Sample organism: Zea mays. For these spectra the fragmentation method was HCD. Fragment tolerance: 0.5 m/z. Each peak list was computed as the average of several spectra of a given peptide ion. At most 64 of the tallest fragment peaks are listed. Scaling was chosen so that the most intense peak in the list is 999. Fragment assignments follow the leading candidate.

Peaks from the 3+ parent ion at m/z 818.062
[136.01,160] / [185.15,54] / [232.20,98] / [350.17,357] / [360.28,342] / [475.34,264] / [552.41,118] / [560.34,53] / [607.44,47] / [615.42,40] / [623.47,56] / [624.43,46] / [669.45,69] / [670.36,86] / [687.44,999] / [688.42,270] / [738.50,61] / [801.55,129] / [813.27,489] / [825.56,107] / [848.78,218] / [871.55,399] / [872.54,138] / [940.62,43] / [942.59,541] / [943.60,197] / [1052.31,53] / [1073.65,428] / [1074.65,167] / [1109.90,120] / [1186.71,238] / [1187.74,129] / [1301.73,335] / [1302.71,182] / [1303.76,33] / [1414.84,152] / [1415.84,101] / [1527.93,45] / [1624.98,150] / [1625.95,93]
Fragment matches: y3 = 360.28, y4 = 475.34, y6 = 687.44, y8 = 871.55, y9 = 942.59, y10 = 1073.65, y11 = 1186.71, y12 = 1301.73, y13 = 1414.84, y14 = 1527.93, y15 = 1624.98, y15^2 = 813.27, y16^2 = 848.78, y19^2 = 1052.31, y20^2 = 1109.90, b3 = 350.17, y6-18 = 669.45, y6-17 = 670.36, Y immonium = 136.01, y6 13C = 688.42, y8 13C = 872.54, y9 13C = 943.60, y10 13C = 1074.65, y11 13C = 1187.74, y12 13C = 1302.71, y13 13C = 1415.84, y15 13C = 1625.95
Peptide: SFDEYDAPLLDLMAALPDDGRK (very strong)
Modified residues: none
Elemental formula: C108H166N26O37S
Calculated mass: 2451.1628 Da
Matched intensity: 88%
Bonds covered: 14 of 21